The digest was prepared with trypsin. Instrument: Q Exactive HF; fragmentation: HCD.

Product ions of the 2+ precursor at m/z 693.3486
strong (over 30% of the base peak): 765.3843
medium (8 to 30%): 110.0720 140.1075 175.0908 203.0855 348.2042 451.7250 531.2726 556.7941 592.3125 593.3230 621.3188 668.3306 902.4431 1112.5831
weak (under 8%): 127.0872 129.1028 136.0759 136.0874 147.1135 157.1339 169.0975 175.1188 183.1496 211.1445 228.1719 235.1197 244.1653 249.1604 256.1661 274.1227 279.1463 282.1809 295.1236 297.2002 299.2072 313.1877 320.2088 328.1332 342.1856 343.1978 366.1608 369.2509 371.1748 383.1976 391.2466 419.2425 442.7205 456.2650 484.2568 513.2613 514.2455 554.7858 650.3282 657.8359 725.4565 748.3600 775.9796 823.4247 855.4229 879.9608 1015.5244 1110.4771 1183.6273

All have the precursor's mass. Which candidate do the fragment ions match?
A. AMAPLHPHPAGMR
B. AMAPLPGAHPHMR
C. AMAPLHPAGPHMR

Chosen: A (AMAPLHPHPAGMR). Per candidate, the matched b and y ions number 19 for A, 14 for B and 17 for C.

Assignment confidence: 0.99
Fragment assignments: 175.12 y1, 531.27 y5, 668.33 y6, 765.38 y7, 383.20 y7++, 902.44 y8, 451.73 y8++, 1015.52 y9, 1112.58 y10, 556.79 y10++, 1183.63 y11, 592.31 y11++, 657.84 y12++, 203.09 b2, 274.12 b3, 371.17 b4, 484.26 b5, 621.32 b6, 855.42 b8, 514.25 y5-NH3, 748.36 y7-NH3, 175.09 a2, 456.27 a5, 593.32 a6, 169.10 internal-AP, 183.15 internal-PL-CO, 211.14 internal-PL, 235.12 internal-HP, 282.18 internal-APL, 348.20 internal-PLH, 419.24 internal-APLH, 110.07 immonium H